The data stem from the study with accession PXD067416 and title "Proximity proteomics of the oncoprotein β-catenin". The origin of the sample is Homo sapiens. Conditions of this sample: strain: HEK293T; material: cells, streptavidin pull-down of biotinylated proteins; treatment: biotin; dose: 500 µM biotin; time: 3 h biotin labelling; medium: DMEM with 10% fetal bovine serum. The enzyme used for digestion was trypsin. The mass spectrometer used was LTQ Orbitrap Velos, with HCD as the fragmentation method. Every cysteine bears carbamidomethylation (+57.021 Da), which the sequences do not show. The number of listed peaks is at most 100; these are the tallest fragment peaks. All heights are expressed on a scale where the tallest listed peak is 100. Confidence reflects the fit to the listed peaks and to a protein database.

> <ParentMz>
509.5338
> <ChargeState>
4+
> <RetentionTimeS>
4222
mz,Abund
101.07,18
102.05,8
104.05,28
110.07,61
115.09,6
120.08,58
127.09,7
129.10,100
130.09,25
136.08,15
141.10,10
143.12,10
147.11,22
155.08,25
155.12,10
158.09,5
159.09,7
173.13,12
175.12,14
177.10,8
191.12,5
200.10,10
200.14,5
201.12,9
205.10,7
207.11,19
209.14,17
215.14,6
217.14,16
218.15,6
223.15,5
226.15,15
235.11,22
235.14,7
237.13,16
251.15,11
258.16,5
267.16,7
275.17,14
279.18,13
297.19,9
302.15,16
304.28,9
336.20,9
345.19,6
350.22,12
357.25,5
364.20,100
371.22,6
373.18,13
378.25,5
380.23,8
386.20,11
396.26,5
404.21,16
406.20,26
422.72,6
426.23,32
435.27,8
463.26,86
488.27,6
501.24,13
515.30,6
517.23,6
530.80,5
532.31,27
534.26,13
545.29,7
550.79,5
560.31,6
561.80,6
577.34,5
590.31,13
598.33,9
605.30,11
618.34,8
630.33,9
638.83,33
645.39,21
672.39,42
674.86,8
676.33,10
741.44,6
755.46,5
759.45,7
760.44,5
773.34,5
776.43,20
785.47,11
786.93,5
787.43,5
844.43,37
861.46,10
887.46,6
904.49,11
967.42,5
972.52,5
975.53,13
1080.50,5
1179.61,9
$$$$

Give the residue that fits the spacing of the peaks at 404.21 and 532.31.
The residue mass of lysine (K) is 128.09, which matches the gap of 128.10.

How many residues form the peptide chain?
It has 19 residues.

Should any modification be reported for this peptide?
Yes, it bears acetylation on the N-terminus.

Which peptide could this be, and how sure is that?
[Acetyl]-ALHVPKAPGFAQMLKEGAK
ID confidence: near certain

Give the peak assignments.
* 129.10 = y1-H2O
* 364.20 = b3
* 463.26 = b4
* 110.07 = immonium H
* 120.08 = immonium F
* 638.83 = y12(2+)
* 426.23 = y12(3+)
* 104.05 = immonium M
* 532.31 = y5
* 130.09 = y1-NH3
* 155.08 = int PG
* 147.11 = y1
* 645.39 = y6
* 776.43 = y7
* 101.07 = immonium Q
* 209.14 = int HV-CO
* 237.13 = int HV
* 302.15 = int PGF
* 404.21 = y4
* 226.15 = int PK
* 275.17 = y3
* 975.53 = y9
* 373.18 = int APGF
* 590.31 = y11(2+)
* 501.24 = int PGFAQ
* 350.22 = int LHV
* 386.20 = y4-H2O
* 904.49 = y8
* 251.15 = int LH
* 200.10 = int AQ
* 598.33 = int PKAPGF
* 1179.61 = y11
* 630.33 = b18(3+)
* 336.20 = a3
* 297.19 = int PKA
* 201.12 = y2-NH3
* 380.23 = b7(2+)
* 435.27 = a4
* 102.05 = immonium E
* 177.10 = int GF-CO
* 127.09 = int PG-CO
* 759.45 = b7
* 205.10 = int GF
* 371.22 = b7-H2O(2+)
* 887.46 = y8-NH3
* 741.44 = b7-H2O
* 218.15 = y2
* 488.27 = y9(2+)
* 561.80 = y10(2+)
* 560.31 = b5
* 530.80 = b10(2+)
* 223.15 = int LH-CO
* 396.26 = int VPKA
* 787.43 = y15(2+) M+1
* 200.14 = y2-H2O
* 786.93 = y15(2+)